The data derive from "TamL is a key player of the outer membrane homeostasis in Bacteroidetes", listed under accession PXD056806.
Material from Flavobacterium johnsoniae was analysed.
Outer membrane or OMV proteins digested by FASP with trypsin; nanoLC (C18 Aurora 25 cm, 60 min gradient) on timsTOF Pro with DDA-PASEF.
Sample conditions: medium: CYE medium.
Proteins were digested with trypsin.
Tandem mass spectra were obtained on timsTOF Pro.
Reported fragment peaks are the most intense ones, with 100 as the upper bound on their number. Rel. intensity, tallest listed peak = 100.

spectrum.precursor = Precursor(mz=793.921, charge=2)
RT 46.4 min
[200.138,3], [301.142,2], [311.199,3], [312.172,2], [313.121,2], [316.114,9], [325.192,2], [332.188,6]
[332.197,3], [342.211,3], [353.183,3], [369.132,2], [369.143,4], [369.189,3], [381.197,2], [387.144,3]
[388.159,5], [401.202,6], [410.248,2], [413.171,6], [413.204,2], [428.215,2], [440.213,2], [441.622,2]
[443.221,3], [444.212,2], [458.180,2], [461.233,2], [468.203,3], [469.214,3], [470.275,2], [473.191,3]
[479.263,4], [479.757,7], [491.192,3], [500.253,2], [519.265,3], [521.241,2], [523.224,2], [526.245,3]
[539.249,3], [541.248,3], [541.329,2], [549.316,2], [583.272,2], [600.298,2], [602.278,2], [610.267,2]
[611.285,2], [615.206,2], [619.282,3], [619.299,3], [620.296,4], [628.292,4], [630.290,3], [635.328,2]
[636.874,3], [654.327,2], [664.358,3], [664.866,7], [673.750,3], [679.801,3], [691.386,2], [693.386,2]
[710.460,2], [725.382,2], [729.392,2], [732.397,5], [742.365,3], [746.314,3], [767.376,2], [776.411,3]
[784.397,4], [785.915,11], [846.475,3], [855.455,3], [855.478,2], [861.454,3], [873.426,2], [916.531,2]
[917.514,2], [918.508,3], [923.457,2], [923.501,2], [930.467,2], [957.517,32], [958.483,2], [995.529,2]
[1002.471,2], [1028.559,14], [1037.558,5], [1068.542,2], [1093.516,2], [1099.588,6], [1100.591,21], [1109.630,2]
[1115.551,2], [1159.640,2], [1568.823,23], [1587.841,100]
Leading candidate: EEGIKNALLSAENAK
Confidence: strong, 90%
PTMs: none
Calculated monoisotopic mass: 1585.8312 Da
Share of listed intensity explained: 9%
Bonds covered: 7 of 14
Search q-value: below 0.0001
Protein's organism: Flavobacterium johnsoniae
Precursor neutral mass: 1585.827 Da
Assigned peaks: y2-H2O 200.138; b3 316.114; y3 332.197; y4-H2O 443.221; y4-NH3 444.212; y4 461.233; y6-NH3 602.278; y6 619.299; y14^2 729.392; y7 732.397; b7 742.365; b8 855.455; b10-H2O 1037.558